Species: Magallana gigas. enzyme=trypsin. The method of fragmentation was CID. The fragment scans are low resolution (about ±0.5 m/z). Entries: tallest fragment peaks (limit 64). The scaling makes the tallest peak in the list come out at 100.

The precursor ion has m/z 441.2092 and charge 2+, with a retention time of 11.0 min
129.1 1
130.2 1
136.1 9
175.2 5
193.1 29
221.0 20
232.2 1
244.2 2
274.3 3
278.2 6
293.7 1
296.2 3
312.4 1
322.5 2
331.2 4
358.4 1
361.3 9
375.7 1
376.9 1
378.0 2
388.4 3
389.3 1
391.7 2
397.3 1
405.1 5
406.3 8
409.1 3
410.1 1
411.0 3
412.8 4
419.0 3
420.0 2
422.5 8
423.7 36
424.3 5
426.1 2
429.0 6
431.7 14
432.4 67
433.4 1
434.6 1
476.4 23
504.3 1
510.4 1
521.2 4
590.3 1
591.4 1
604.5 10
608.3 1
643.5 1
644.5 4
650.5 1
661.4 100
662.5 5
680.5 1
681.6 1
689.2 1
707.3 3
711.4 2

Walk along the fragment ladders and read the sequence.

The neutral mass is 880.404 Da for the 2+ precursor at m/z 441.2092.

Stepping through the y ions from the C-terminus, beginning from water plus a proton (19.018):
y1 175.2: +156.2 = R
y2 274.3: +99.1 = V
y3 361.3: +87.0 = S
y4 476.4: +115.1 = D
y5 604.5: +128.1 = K/Q
y6 661.4: +56.9 = G
Whole peptide (MH+) minus the last y ion: 220.0 = a gap (could be G + Y, in either order)

The b ions, taken from the N-terminus, build up from a proton (1.007):
b2 221.0: +220.0 = a gap (could be G + Y, in either order)
b3 278.2: +57.2 = G
b4 406.3: +128.1 = K/Q
b5 521.2: +114.9 = D
b ion 707.3: +186.1 = a gap (could be W, or A + D, or E + G, or S + V, in either order)
Remaining mass between the last b ion and MH+ - H2O: 156.1 = R

These singly charged ions give only part of the sequence: <gap 220.0>G(K/Q)DSVR.

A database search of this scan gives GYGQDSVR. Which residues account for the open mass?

- GY: calculated 220.085, observed 220.0
Calculated mass 880.404 Da; observed 880.404 Da.

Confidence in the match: 0.99
Assigned peaks: {"Imm-Y": 136.1, "y1+": 175.2, "a2+": 193.1, "b2+": 221.0, "y2+": 274.3, "b3+": 278.2, "y6++": 331.2, "y3+": 361.3, "b4+": 406.3, "y7++": 412.8, "prec-H2O++": 432.4, "y4+": 476.4, "b5+": 521.2, "y5+": 604.5, "y6-NH3+": 644.5, "y6+": 661.4, "y6+ iso1": 662.5, "b7+": 707.3}